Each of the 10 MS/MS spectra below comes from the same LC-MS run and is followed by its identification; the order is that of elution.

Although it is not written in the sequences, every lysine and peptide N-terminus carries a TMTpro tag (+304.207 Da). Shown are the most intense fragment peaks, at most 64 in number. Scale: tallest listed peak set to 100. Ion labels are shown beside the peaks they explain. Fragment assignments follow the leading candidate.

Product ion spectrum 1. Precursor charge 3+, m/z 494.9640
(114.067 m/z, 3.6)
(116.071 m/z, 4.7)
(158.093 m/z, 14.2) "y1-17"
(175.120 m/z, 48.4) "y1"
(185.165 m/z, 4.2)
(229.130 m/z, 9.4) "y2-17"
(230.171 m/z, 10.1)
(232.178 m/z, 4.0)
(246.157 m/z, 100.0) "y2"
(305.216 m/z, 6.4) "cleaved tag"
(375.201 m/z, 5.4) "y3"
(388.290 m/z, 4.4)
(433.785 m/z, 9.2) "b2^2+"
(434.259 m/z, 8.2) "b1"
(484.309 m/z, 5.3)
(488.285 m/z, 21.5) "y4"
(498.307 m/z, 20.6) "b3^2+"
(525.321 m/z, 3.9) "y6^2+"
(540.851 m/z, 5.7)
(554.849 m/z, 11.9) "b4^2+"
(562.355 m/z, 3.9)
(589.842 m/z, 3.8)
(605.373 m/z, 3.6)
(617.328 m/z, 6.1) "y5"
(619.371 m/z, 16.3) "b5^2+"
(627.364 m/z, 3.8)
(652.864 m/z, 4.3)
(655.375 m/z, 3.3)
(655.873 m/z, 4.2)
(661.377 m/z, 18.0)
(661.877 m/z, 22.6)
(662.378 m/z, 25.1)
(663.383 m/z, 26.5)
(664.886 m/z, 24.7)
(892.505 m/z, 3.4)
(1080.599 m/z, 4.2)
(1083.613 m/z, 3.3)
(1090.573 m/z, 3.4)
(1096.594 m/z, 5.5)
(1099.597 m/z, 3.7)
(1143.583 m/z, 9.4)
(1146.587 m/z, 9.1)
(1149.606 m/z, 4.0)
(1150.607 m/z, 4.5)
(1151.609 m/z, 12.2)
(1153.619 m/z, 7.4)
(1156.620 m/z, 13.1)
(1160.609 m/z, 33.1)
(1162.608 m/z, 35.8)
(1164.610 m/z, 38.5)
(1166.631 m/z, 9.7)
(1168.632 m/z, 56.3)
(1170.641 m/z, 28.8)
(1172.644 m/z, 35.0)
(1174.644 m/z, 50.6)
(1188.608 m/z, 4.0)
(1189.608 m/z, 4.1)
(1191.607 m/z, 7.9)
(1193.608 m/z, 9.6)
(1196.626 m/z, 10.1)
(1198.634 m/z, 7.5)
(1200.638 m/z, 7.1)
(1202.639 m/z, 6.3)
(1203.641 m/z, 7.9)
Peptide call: EKELEAR (confidence 99%)
Mods: only the fixed ones
Calculated mass: 1481.8699 Da
Neutral mass: 1481.870 Da

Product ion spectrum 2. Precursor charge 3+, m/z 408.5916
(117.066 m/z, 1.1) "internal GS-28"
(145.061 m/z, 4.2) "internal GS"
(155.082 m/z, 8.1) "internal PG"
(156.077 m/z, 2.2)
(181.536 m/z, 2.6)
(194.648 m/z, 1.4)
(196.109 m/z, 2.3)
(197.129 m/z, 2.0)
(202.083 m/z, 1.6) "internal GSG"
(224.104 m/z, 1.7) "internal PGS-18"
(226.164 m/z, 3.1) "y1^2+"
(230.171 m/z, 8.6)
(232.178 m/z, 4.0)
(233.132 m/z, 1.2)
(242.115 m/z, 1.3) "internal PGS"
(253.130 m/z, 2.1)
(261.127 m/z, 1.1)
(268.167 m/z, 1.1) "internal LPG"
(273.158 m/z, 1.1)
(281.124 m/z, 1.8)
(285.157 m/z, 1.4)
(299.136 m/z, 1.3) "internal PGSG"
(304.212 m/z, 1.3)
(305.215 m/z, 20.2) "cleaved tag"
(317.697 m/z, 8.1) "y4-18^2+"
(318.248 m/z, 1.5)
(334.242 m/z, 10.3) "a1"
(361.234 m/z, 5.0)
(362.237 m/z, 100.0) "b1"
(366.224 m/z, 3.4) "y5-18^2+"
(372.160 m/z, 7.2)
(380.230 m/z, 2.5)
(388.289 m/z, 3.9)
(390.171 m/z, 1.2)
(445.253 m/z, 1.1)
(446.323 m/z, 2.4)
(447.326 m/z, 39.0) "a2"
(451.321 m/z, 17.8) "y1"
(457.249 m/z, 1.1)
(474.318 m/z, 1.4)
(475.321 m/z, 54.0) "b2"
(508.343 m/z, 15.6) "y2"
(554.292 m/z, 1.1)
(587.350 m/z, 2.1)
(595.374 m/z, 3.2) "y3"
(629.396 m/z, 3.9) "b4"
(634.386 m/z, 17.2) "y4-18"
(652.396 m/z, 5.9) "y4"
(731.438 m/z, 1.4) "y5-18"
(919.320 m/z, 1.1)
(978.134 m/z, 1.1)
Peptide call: GLPGSGK (confidence 99%)
Mods: only the fixed ones
Calculated mass: 1222.7531 Da
Neutral mass: 1222.753 Da

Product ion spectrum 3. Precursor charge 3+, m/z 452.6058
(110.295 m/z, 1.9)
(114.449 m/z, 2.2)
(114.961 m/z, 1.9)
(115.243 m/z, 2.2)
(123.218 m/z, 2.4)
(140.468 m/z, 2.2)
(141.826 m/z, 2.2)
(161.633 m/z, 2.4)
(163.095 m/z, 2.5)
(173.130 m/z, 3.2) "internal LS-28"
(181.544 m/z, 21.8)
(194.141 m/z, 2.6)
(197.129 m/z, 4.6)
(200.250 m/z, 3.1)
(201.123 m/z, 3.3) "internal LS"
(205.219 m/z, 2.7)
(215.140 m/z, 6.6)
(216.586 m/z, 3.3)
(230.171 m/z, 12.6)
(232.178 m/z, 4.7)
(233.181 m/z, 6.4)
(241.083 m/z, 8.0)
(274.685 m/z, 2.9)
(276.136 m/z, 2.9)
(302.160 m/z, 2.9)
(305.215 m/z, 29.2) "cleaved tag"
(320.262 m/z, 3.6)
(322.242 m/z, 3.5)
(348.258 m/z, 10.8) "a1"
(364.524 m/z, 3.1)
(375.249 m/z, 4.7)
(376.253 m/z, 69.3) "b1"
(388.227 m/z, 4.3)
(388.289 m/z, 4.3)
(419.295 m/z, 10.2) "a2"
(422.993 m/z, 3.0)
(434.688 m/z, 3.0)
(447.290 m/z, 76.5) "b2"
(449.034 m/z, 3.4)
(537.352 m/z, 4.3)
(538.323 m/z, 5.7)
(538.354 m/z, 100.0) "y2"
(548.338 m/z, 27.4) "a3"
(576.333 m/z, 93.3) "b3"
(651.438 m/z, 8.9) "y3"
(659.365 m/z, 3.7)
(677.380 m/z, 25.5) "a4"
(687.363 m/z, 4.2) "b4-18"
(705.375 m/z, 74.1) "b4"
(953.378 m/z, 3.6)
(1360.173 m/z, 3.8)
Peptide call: AAEELSK (confidence 90%)
Mods: only the fixed ones
Calculated mass: 1354.7953 Da
Neutral mass: 1354.796 Da

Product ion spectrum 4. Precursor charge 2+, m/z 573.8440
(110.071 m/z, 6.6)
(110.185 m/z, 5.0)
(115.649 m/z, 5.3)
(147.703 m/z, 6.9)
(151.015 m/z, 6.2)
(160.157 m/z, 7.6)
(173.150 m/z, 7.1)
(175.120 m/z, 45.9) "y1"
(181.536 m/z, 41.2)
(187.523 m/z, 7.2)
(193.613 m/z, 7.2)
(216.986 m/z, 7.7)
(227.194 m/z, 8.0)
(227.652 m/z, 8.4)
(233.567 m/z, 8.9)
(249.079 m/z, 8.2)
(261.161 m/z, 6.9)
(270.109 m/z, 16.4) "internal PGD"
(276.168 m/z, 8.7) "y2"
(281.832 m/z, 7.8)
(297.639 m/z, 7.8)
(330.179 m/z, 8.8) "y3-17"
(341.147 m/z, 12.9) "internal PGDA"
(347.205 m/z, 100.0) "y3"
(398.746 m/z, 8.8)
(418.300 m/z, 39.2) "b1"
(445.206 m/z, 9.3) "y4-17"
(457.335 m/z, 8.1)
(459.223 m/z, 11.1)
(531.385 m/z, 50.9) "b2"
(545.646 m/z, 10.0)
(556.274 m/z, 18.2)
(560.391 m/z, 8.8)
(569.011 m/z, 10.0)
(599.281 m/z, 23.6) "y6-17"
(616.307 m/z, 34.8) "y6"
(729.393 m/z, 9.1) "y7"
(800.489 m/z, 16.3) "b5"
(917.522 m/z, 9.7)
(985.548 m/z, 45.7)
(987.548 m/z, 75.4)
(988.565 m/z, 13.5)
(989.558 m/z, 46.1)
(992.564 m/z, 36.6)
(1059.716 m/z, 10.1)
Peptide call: LLPGDATR (confidence 95%)
Mods: only the fixed ones
Calculated mass: 1145.6729 Da
Neutral mass: 1145.673 Da

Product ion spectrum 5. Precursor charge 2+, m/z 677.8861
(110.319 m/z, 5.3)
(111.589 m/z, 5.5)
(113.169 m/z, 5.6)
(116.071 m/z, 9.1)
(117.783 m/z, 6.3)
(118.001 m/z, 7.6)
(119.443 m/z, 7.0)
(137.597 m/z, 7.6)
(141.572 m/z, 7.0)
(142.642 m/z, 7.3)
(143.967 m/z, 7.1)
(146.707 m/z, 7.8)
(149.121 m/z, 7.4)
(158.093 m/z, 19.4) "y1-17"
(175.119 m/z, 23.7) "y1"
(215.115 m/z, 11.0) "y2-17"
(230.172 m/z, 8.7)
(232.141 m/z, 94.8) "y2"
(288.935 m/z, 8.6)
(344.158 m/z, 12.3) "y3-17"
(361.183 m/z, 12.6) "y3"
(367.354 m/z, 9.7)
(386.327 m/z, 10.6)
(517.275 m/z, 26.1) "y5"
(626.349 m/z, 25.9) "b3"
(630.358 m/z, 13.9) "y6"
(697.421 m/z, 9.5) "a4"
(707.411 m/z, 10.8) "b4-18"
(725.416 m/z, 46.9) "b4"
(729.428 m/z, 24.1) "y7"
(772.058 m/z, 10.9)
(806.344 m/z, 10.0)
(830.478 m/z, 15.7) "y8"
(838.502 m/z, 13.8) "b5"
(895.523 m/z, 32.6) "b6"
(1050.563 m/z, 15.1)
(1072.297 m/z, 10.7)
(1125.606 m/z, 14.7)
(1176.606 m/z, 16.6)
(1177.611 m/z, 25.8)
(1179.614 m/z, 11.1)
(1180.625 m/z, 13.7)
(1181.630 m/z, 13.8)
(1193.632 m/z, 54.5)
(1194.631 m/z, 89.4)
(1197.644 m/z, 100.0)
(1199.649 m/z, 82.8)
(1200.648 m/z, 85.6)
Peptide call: GYTVLGVEGR (confidence 99%)
Mods: only the fixed ones
Calculated mass: 1353.7577 Da
Neutral mass: 1353.758 Da

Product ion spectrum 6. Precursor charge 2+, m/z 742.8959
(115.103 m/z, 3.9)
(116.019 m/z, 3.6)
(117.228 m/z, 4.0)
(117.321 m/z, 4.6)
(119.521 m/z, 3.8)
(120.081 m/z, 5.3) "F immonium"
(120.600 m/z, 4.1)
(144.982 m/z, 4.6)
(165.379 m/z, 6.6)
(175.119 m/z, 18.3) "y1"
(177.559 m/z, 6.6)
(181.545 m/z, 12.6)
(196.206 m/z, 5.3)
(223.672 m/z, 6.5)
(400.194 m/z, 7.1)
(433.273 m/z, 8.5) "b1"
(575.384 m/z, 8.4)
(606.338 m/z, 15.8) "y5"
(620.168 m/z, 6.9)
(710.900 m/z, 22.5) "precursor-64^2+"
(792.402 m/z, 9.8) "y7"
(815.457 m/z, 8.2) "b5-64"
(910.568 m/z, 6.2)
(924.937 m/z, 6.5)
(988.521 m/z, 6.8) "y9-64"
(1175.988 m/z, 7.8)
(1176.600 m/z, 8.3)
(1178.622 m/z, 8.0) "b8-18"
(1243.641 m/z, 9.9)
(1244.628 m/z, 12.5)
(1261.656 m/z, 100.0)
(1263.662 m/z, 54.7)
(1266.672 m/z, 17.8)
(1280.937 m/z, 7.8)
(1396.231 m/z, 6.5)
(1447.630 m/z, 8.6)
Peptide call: QM[Oxidation]IGEFLGNR (confidence 90%)
Mods: oxidation on M2
Calculated mass: 1483.7778 Da
Neutral mass: 1483.777 Da

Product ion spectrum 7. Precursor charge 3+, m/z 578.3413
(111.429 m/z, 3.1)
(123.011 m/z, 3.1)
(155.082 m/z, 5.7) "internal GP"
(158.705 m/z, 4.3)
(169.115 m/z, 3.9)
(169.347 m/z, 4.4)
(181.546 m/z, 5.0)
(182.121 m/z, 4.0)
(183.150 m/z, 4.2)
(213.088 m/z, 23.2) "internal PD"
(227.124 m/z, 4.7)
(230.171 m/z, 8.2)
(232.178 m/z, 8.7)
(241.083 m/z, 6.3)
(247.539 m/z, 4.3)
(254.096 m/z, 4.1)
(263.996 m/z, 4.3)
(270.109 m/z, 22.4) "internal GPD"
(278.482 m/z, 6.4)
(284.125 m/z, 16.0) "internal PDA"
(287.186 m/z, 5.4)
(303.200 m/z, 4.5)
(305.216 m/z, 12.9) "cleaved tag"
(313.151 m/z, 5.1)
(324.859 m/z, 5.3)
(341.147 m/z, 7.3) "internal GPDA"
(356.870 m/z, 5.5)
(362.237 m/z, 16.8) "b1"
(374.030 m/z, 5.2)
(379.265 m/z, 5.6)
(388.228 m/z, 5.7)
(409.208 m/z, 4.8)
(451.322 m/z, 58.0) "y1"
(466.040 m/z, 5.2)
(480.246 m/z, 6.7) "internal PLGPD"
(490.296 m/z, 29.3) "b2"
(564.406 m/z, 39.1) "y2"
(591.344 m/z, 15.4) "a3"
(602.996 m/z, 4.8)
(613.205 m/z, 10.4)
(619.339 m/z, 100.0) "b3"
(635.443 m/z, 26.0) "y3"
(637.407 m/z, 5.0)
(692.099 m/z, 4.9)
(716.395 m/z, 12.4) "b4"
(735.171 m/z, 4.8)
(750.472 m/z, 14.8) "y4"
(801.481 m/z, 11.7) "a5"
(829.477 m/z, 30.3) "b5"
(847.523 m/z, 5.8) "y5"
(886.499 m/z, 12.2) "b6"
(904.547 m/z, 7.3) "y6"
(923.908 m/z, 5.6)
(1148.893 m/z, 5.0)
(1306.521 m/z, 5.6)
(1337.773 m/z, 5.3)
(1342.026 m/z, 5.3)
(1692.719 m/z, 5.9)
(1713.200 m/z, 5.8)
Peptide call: GQEPLGPDALK (confidence 99%)
Mods: only the fixed ones
Calculated mass: 1732.0016 Da
Neutral mass: 1732.002 Da

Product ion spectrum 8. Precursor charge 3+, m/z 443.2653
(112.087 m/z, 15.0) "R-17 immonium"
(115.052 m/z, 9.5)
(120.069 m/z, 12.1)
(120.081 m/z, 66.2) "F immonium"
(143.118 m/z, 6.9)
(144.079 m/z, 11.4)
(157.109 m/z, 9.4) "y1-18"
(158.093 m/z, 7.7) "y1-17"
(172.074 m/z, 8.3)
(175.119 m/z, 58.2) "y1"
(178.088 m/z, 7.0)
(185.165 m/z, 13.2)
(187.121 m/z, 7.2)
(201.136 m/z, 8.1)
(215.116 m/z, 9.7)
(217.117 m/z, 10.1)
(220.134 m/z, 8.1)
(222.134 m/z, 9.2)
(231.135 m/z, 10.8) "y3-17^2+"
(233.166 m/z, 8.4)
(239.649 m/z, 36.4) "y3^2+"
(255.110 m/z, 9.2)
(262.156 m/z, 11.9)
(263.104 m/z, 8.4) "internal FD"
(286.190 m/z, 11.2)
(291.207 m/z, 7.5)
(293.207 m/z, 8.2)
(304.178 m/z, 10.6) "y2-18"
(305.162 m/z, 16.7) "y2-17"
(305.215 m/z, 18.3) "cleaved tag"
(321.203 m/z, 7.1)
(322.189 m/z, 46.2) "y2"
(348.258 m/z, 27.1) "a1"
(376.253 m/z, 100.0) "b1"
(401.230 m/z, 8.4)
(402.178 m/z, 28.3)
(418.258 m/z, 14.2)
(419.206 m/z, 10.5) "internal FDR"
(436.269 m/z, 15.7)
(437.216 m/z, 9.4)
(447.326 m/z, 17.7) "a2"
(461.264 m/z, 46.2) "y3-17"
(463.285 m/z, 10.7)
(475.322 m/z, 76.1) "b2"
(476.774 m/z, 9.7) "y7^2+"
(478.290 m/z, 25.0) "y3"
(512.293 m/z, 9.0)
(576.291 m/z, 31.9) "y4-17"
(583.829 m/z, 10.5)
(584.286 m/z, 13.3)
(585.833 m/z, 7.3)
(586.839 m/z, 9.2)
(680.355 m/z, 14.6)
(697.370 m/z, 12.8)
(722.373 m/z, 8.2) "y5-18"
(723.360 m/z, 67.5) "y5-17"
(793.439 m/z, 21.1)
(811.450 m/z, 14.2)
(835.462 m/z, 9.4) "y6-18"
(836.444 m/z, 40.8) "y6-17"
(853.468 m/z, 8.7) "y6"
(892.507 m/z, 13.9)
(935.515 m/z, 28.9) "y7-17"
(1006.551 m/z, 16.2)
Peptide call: AVIFDRFR (confidence 99%)
Mods: only the fixed ones
Calculated mass: 1326.7733 Da
Neutral mass: 1326.774 Da

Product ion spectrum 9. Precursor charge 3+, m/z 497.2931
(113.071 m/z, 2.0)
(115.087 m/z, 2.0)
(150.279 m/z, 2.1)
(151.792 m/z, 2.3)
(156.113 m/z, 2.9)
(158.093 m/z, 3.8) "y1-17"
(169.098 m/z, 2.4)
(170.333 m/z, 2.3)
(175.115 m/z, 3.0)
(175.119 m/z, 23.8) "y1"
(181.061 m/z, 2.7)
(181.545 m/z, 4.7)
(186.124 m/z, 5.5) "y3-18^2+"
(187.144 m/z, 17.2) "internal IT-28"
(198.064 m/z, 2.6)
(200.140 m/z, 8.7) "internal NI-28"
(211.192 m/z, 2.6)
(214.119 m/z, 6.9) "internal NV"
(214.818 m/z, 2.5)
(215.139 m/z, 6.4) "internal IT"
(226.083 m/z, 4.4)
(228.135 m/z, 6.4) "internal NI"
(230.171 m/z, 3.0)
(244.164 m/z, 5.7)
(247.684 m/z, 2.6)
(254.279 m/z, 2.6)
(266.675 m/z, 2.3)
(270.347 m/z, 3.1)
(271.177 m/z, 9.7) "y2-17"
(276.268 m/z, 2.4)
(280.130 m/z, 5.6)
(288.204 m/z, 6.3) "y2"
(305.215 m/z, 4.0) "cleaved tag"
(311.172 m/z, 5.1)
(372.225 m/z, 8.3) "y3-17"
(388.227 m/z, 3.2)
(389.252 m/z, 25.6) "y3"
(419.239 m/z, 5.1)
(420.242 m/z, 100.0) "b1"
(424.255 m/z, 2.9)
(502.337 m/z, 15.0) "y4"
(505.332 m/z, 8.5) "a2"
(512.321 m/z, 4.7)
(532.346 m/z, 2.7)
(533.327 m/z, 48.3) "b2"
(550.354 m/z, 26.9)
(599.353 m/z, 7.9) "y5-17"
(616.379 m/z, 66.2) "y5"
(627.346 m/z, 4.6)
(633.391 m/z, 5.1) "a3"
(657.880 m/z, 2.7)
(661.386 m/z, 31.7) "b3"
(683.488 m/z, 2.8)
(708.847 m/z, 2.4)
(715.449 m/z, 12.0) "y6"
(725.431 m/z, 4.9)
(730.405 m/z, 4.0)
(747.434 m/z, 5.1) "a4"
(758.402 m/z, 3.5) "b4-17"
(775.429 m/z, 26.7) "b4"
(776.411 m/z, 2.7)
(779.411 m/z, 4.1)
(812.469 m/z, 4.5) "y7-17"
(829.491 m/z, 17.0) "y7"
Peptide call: DLQNVNITLR (confidence 99%)
Mods: only the fixed ones
Calculated mass: 1488.8585 Da
Neutral mass: 1488.857 Da

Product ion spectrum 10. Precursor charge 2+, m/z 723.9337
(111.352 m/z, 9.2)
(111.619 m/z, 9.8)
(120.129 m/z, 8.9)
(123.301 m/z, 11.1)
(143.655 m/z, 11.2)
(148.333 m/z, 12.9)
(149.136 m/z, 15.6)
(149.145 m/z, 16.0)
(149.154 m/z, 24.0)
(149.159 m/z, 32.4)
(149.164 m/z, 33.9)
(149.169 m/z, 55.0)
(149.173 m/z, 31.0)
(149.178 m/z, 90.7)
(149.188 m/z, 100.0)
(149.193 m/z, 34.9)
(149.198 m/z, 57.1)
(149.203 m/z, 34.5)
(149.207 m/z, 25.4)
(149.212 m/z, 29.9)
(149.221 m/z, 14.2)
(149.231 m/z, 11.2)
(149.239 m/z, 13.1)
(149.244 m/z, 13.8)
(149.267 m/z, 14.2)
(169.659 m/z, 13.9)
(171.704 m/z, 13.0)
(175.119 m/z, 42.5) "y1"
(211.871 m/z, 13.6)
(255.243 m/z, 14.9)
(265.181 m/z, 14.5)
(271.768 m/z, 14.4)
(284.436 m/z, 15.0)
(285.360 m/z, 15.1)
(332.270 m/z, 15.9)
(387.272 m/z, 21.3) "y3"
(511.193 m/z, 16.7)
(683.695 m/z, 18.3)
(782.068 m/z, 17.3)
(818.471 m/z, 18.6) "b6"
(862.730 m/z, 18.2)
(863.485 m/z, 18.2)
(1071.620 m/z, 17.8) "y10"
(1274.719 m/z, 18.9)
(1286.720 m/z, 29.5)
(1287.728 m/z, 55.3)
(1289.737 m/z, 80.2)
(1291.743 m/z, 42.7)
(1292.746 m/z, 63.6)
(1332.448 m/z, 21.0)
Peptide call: AGSQGLLEVLR (confidence 90%)
Mods: only the fixed ones
Calculated mass: 1445.8527 Da
Neutral mass: 1445.853 Da

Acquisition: The sample was prepared from Mus musculus. The study asks whether chronic fluoxetine treatment in young adulthood changes the synaptic proteome of the cerebral cortex in the Ts65Dn Down syndrome mouse model compared with euploid littermates. Male trisomic and euploid mice received fluoxetine or water from 28 to 88 days of age (4 per group), and synaptic fractions were compared by multiplexed quantitative proteomics. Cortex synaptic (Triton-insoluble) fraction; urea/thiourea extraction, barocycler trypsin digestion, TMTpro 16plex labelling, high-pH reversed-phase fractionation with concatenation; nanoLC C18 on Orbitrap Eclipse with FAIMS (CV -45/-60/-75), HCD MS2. Sample conditions: strain: Ts65Dn x B6C3F1 offspring; material: cerebral cortex synaptic fraction; extract: Triton-insoluble synaptic fraction. Enzyme: trypsin.